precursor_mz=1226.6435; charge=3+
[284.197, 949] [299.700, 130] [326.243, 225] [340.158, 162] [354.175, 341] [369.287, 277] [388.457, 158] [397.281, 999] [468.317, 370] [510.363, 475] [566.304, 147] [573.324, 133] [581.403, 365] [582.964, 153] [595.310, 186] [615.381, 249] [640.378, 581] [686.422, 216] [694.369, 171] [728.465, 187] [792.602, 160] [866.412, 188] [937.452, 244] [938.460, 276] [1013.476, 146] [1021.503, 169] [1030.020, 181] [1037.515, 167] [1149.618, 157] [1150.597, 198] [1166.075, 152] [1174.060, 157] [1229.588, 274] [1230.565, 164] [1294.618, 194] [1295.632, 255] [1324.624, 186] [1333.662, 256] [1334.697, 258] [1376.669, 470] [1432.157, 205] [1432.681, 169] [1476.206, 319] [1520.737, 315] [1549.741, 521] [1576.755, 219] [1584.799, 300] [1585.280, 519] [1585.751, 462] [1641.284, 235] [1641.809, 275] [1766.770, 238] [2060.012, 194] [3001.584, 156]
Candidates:
  ALVLIAFAQYLQQC[+57.0215]PFEDHVK[+57.0215]LVNEVTEFAK [20%]
  ALVLIAFAQYLQQC[+57.0215]PFEDH[+57.0215]VKLVNEVTEFAK [15%]
Neutral mass: 3676.909 Da
Annotated peaks, taking the likeliest candidate:
b(4): 397.281
b(3): 284.197
b(5): 510.363
b(6): 581.403
y(26) 2+: 1584.799
a(4): 369.287
y(8) 13C: 938.460
y(20)-NH3 2+: 1229.588
y(8): 937.452
int LVL: 326.243
b(7): 728.465
y(5): 595.310
y(17) 2+: 1030.020
y(6): 694.369
y(17)-NH3 2+: 1021.503
y(19) 2+: 1174.060
y(10): 1149.618
y(10)-H2O 2+: 566.304

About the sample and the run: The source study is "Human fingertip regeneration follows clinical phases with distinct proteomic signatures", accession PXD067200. This sample is of Homo sapiens origin. Conditions of this sample: material: wound fluid; clinical group: fingertip amputation wound; treatment: silicone finger cap. Digest: trypsin. For these measurements the instrument was Q Exactive HF.